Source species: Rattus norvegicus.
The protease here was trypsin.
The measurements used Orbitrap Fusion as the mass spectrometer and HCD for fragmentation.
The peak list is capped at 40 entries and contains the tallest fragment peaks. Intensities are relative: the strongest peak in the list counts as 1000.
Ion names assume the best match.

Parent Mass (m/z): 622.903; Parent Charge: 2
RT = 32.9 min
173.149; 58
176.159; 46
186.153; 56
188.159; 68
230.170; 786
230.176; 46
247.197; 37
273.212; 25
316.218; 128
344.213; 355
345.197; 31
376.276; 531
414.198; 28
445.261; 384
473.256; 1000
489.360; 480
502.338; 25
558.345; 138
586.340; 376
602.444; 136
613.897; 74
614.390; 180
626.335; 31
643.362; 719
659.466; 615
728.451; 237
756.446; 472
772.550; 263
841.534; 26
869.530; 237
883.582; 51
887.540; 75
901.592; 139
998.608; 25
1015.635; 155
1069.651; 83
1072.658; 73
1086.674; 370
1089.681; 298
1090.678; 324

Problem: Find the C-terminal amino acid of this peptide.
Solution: Lysine, written K.

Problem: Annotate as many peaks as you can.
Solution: y1 = 376.276 | y2 = 489.360 | y3 = 602.444 | y4 = 659.466 | y5 = 772.550 | y6 = 901.592 | b1 = 344.213 | b2 = 473.256 | b3 = 586.340 | b4 = 643.362 | b5 = 756.446 | b6 = 869.530 | y6-H2O = 883.582 | b4-NH3 = 626.335 | a1 = 316.218 | a2 = 445.261 | a3 = 558.345 | a5 = 728.451 | a6 = 841.534 | parent-H2O++ = 613.897 | parent-NH3++ = 614.390 | whole tag = 230.170

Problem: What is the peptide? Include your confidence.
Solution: [TMT6plex]-NEIGILK[TMT6plex]
Conf.: confident, 99%

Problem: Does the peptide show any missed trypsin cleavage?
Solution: Zero missed sites.

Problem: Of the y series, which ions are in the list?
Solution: y1, y2, y3, y4, y5 and y6.

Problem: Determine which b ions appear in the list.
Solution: b1, b2, b3, b4, b5 and b6.